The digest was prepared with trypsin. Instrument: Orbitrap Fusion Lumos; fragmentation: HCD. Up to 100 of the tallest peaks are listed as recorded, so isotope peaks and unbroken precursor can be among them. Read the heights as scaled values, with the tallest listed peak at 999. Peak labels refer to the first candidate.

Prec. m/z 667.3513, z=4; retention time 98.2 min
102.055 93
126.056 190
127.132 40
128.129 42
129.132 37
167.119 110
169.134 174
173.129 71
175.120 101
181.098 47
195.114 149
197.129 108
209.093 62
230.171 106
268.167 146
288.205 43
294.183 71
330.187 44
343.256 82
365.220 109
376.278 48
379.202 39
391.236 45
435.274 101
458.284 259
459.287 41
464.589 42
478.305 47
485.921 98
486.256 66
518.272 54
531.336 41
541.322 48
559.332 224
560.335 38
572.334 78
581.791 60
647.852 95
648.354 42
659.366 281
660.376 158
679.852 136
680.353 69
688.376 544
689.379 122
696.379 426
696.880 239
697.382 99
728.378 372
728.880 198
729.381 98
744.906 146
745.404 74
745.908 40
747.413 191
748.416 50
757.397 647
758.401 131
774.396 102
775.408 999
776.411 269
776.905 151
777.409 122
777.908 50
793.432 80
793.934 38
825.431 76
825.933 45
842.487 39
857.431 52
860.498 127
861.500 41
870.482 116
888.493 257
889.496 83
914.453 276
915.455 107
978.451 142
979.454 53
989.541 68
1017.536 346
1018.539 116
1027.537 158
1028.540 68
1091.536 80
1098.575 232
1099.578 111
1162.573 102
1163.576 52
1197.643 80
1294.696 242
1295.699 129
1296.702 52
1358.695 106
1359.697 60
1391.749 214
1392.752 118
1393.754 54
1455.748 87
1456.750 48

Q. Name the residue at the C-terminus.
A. That is arginine (R).

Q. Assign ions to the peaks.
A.
175.120: y1
288.205: y2
435.274: y3
572.334: y4
659.366: y5
330.187: y5(2+)
774.396: y6
978.451: y8
1091.536: y9
1162.573: y10
581.791: y10(2+)
1358.695: y12
679.852: y12(2+)
1455.748: y13
728.378: y13(2+)
485.921: y13(3+)
518.272: y14(3+)
825.431: y15(2+)
343.256: b1
458.284: b2
559.332: b3
688.376: b4
775.408: b5
888.493: b6
1017.536: b7
857.431: y7-CH4SO
914.453: y8-CH4SO
1027.537: y9-CH4SO
1098.575: y10-CH4SO
1197.643: y11-CH4SO
1294.696: y12-CH4SO
647.852: y12-CH4SO(2+)
1391.749: y13-CH4SO
696.379: y13-CH4SO(2+)
793.432: y15-CH4SO(2+)
541.322: b3-H2O
757.397: b5-H2O
870.482: b6-H2O
531.336: a3
660.376: a4
747.413: a5
860.498: a6
989.541: a7
167.119: PP-CO internal
169.134: PV-CO internal
195.114: PP internal
197.129: PV internal
268.167: PVA internal
294.183: PPV internal
365.220: PPVA internal
391.236: PPPV internal
478.305: PPVAL internal
102.055: E immonium
230.171: intact tag
127.132: reporter
128.129: reporter
129.132: reporter
459.287: b2 isotope
486.256: y13(3+) isotope
560.335: b3 isotope
648.354: y12-CH4SO(2+) isotope
680.353: y12(2+) isotope
689.379: b4 isotope
696.880: y13-CH4SO(2+) isotope
697.382: y13-CH4SO(2+) 2nd isotope
728.880: y13(2+) isotope
729.381: y13(2+) 2nd isotope
748.416: a5 isotope
758.401: b5-H2O isotope
776.411: b5 isotope
777.409: b5 2nd isotope
793.934: y15-CH4SO(2+) isotope
825.933: y15(2+) isotope
861.500: a6 isotope
889.496: b6 isotope
915.455: y8-CH4SO isotope
979.454: y8 isotope
1018.539: b7 isotope
1028.540: y9-CH4SO isotope
1099.578: y10-CH4SO isotope
1163.576: y10 isotope
1295.699: y12-CH4SO isotope
1296.702: y12-CH4SO 2nd isotope
1359.697: y12 isotope
1392.752: y13-CH4SO isotope
1393.754: y13-CH4SO 2nd isotope
1456.750: y13 isotope

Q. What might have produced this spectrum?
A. (tmt)-LDTESIEPPPPVALGM(ox)DSHFIR - 99%